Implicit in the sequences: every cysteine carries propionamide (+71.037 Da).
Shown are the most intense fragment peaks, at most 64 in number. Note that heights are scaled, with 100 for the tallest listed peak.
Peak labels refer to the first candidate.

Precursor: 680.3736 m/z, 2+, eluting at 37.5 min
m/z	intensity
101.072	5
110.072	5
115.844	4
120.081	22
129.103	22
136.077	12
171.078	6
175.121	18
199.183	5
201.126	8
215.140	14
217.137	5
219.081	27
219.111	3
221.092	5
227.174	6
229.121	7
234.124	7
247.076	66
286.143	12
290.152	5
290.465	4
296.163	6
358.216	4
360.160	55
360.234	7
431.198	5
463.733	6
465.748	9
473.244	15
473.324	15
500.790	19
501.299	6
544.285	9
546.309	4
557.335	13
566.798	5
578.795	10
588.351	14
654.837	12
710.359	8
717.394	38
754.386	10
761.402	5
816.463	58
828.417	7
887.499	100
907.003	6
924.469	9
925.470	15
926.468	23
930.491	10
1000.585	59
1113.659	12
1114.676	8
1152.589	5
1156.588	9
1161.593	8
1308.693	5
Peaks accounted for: y1 at 175.121, y3 at 360.234, y4 at 473.324, y5 at 588.351, y6 at 717.394, y7 at 816.463, y8 at 887.499, y9 at 1000.585, y9++ at 500.790, y10 at 1113.659, y10++ at 557.335, b2 at 247.076, b3 at 360.160, b4 at 473.244, b5 at 544.285, b7-H2O at 754.386, a2 at 219.081, internal LL-CO at 199.183, internal VE-CO at 201.126, internal LL at 227.174, internal VE at 229.121, internal DIG at 286.143, internal MLL at 358.216
Top hit: DMLLAVEDIGKR 0.99
Mods: none; Formula: C58H102N16O19S; Calculated mass: 1358.7228 Da; Error: +7.2 ppm; Share of listed intensity explained: 66%; Backbone bonds with an ion: 9 of 11; Protein: Glycolate oxidase (SAMN02745219_02946, A0A1M6KQQ4); Neutral mass: 1358.733 Da; Specificity: one end was not made by the enzyme; Residues the ladder does not order: D1-M2, G10-K11

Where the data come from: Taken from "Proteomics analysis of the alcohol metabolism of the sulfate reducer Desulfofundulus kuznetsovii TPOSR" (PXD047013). The sample is from Desulfofundulus sp. TPOSR. Experimental condition: strain: TPOSR (DSM 110707); genome: GCF_011393055.1; material: cells; treatment: lactate (20 mM) as electron donor; time: mid-exponential phase. Cleaved with trypsin. Spectra from Orbitrap Exploris 480, fragmentation method HCD.